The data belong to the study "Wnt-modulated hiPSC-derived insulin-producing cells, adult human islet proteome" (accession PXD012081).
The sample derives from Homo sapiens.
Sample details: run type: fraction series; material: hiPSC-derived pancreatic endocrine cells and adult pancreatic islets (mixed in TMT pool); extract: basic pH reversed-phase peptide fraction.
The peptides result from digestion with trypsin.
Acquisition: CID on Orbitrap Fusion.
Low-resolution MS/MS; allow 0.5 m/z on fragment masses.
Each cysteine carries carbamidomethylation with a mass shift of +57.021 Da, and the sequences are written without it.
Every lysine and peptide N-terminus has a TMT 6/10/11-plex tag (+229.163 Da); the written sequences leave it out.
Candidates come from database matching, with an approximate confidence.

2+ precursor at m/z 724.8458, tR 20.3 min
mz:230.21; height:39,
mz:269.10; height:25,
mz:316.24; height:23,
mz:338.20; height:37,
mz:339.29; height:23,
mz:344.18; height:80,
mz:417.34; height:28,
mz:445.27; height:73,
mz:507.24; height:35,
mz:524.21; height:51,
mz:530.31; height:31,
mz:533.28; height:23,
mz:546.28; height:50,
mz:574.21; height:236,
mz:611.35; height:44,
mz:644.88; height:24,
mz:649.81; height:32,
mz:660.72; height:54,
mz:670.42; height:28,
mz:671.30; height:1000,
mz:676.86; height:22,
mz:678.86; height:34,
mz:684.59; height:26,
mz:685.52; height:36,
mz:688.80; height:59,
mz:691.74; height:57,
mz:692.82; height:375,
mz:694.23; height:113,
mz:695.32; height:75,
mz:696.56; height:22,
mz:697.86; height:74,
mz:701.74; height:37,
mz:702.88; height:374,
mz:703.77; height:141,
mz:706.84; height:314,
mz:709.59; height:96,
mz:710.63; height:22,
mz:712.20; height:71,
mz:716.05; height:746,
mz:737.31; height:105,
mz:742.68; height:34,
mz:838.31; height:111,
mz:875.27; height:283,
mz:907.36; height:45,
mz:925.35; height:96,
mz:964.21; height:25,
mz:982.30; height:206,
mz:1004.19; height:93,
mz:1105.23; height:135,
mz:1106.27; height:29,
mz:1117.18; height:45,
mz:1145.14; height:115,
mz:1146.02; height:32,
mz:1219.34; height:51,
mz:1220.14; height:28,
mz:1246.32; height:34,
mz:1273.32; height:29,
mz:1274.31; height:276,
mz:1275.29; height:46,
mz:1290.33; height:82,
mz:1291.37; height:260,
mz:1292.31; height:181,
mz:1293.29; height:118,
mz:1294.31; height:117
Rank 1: NTEYTSGYER (99%)
Modified residues: only the fixed ones | Elemental formula: C59[13C]4H94N15[15N]O23 | Calculated mass: 1447.6782 Da | Share of listed intensity explained: 42% | Bonds covered: 8 of 9 | Protein: E3 ubiquitin-protein ligase HACE1 (HACE1, Q8IYU2) | Stretches of unproven order: Y8-E9
Fragment matches: 524.21 = y4, 611.35 = y5, 712.20 = y6, 875.27 = y7, 1004.19 = y8, 1105.23 = y9, 344.18 = b1, 445.27 = b2, 574.21 = b3, 737.31 = b4, 838.31 = b5, 925.35 = b6, 982.30 = b7, 1274.31 = b9, 507.24 = y4-17, 694.23 = y6-18, 907.36 = b6-18, 964.21 = b7-18, 316.24 = a1, 417.34 = a2, 546.28 = a3, 716.05 = p-18^2, 1106.27 = y9 M+1, 1275.29 = b9 M+1